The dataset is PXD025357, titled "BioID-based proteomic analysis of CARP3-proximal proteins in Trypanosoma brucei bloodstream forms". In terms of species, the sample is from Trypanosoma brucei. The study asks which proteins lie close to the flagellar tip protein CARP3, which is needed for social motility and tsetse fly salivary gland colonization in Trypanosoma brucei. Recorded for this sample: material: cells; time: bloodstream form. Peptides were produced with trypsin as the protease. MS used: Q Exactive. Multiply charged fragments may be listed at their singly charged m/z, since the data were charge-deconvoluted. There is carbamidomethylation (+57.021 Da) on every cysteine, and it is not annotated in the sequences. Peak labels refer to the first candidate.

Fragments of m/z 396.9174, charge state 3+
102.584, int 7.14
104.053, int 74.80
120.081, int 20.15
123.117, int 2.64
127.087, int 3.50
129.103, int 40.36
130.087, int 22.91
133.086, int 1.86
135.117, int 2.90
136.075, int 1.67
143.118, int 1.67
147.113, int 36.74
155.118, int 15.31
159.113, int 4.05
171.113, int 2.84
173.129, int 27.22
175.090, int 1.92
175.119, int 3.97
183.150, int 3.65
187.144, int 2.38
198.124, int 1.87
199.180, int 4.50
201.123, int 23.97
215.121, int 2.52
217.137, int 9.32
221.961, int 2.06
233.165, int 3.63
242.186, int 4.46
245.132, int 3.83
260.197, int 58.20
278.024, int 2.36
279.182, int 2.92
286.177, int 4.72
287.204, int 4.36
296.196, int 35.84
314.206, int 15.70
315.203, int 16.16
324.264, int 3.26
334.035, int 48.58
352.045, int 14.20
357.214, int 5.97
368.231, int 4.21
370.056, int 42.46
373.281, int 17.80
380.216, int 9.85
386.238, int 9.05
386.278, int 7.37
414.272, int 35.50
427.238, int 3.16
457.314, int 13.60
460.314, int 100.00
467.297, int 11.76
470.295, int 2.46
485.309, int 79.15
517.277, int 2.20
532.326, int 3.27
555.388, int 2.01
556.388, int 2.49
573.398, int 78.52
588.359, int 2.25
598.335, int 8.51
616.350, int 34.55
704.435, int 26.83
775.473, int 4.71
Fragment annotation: y(1) 147.11; y(2) 260.20; y(3) 373.28; y(3)(2+) 187.14; y(4) 460.31; y(5) 573.40; y(5)(2+) 287.20; y(6) 704.44; y(7) 775.47; b(3) 315.20; b(4) 414.27; b(5) 485.31; b(6) 616.35; y(1)-H2O 129.10; y(1)-NH3 130.09; y(2)-H2O 242.19; y(5)-H2O 555.39; b(2)-H2O 198.12; b(5)-H2O 467.30; b(6)-H2O 598.34; a(4) 386.28; a(5) 457.31; a(6) 588.36; internal-VA-CO 143.12; internal-VA 171.11; internal-LS-CO 173.13; internal-LS 201.12; internal-ML-CO 217.14; internal-ML 245.13; internal-SVV 286.18; internal-LSL-H2O 296.20; internal-LSL 314.21; internal-SVVA 357.21; imm M 104.05
Proposed peptides:
1) KSVVAMLSLLK | 0.99
Elemental formula: C54H101N13O14S; Calculated monoisotopic mass: 1187.7312 Da; Mass error: -0.7 ppm; Protein: 60S ribosomal protein L17, putative (Tb10.61.2090, Q385T6); Position in protein: 86-96